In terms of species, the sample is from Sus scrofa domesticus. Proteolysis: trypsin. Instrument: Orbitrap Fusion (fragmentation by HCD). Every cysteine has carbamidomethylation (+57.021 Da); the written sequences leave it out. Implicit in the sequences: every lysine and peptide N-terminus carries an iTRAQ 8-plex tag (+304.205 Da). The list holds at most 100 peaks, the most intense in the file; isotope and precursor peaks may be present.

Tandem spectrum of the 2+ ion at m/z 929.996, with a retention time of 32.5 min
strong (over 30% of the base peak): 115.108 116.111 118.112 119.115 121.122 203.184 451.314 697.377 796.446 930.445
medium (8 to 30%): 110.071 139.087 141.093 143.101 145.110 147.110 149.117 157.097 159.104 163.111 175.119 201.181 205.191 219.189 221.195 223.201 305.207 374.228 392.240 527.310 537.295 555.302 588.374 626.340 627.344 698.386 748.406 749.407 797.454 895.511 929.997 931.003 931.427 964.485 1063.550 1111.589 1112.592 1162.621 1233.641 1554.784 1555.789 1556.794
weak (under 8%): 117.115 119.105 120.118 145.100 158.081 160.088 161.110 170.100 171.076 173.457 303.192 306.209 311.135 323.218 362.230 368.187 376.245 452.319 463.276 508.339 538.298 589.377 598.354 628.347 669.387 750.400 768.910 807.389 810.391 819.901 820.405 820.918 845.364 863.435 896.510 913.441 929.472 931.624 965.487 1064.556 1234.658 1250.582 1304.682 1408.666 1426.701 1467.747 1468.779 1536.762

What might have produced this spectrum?
SYAAVVTN(+0.98)CHK
P(correct): 0.99

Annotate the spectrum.
H immonium 110.07, reporter 115.11, reporter 116.11, reporter 117.12, reporter 118.11, reporter 119.11, reporter 119.12, reporter 120.12, reporter 121.12, b1 392.24, y1 451.31, y1 iso1 452.32, a2 527.31, b2-H2O 537.30, b2-H2O iso1 538.30, b2 555.30, y2 588.37, y2 iso1 589.38, a3 598.35, b3 626.34, b3 iso1 627.34, b3 iso2 628.35, a4 669.39, b4 697.38, b4 iso1 698.39, y3 748.41, y3 iso1 749.41, b5 796.45, b5 iso1 797.45, y4 863.44, b6 895.51, b6 iso1 896.51, parent^2 930.00, y5 964.49, y5 iso1 965.49, y6 1063.55, y6 iso1 1064.56, b8 1111.59, b8 iso1 1112.59, y7 1162.62, y8 1233.64, y9 1304.68, b10 1408.67, y10 1467.75

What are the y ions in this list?
y1, y2, y3, y4, y5, y6, y7, y8, y9 and y10.

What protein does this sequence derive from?
Titin (A0A480SN35), residues 17854 to 17864 (other genes whose proteins hold it: 20).

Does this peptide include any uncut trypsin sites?
No missed cleavages.

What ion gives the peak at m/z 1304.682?
m/z 1304.682 is assigned as y9, that is, the last 9 residues (AAVVTNCHK), charge 1+.